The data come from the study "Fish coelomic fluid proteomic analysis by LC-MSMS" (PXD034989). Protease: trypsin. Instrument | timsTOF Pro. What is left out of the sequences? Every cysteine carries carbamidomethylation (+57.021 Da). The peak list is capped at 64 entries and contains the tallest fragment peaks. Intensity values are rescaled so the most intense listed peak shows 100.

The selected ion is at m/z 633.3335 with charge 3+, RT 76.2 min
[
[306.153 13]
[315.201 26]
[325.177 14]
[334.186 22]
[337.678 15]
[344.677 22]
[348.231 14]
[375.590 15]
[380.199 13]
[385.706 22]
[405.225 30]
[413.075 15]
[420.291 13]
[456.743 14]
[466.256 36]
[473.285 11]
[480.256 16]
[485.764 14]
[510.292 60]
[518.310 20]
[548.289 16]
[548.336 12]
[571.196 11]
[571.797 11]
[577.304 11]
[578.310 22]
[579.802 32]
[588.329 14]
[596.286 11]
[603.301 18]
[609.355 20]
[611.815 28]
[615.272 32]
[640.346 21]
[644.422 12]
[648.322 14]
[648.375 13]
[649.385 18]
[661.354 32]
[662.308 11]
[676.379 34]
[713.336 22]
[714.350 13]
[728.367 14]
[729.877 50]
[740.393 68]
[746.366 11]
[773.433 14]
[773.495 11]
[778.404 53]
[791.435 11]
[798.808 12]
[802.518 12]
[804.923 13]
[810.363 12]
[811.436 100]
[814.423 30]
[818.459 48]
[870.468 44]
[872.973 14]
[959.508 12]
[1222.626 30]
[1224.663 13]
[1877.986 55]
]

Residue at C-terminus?
Lysine, written K.

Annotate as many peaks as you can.
510.29,y4
609.36,y5 +V
740.39,y6 +M
811.44,y7 +A
1222.63,y10 +PWQ
611.82,y10++
661.35,y11++ +V
729.88,y12++ +H
778.40,y13++ +P
870.47,y15++ +LA
577.30,b6
676.38,b7 +V
773.43,b8 +P
959.51,b9 +W
480.26,b9++
579.80,b11++ +QA
603.30,y10-NH3++
804.92,y14-H2O++
306.15,internal-APH
334.19,internal-PHV
405.23,internal-APHV
713.34,internal-PWQAMV

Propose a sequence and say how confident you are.
1) GTLAPHVPWQAMVYLSK - secure, 99%